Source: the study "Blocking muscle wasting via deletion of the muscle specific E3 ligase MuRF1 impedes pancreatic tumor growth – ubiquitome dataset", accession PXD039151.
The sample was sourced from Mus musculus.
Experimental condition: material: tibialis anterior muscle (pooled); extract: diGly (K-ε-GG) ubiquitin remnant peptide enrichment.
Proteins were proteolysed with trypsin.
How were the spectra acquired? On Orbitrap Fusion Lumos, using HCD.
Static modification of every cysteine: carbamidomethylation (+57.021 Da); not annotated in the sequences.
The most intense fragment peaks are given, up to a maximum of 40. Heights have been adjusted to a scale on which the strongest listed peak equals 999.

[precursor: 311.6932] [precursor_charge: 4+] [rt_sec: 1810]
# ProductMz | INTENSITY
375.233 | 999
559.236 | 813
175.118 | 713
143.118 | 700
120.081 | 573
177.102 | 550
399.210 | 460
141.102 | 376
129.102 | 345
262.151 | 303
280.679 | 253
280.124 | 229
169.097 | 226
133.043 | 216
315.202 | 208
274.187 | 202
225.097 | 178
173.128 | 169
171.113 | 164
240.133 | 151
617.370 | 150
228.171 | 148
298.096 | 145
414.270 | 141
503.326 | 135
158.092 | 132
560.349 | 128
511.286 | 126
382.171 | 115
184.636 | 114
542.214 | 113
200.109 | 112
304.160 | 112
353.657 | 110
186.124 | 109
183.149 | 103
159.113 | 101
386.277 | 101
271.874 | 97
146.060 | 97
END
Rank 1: KVSVNVK[GG]TVR [confident]
Modifications: a diglycine remnant of ubiquitin on K7; Chemical formula: C53H98N18O16; Mass error: +2.3 ppm; Share of listed intensity explained: 29%; Measured neutral mass: 1242.744 Da; Order not shown by the fragments: K1-V2, N5-V6
Marked peaks: {"y1": 175.118, "y2": 274.187, "y3": 375.233, "y4": 617.370, "b2": 228.171, "b3": 315.202, "b4": 414.270, "y1-17": 158.092, "b5-17": 511.286, "a4": 386.277}